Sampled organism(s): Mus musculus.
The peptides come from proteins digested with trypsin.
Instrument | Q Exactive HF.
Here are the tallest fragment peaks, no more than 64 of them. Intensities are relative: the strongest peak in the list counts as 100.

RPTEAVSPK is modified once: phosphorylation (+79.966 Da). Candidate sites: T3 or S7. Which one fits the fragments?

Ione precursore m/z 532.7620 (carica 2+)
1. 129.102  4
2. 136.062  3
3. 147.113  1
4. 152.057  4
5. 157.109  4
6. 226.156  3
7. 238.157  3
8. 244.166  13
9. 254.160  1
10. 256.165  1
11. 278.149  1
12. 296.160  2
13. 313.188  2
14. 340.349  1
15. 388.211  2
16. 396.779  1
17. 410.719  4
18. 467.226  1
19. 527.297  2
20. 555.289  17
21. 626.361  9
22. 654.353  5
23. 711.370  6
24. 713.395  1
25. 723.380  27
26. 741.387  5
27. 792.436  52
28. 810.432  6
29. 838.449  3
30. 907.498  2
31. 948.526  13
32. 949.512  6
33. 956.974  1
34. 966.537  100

The assignment to S7 agrees with b5++ at 278.149, b5 at 555.289 and b6 at 654.353, while the assignment to T3 does not. The site is S7: RPTEAVS[+79.9663]PK.

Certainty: very high
What each peak is:
129.10,y1-H2O
147.11,y1
226.16,y2-H2O
244.17,y2
254.16,b2
278.15,b5++
313.19,y3-H3PO4
410.72,b8-H3PO4++
467.23,b4-NH3
527.30,a5
555.29,b5
626.36,a6
654.35,b6
713.40,y7-H3PO4
723.38,b7-H3PO4
810.43,y8-H3PO4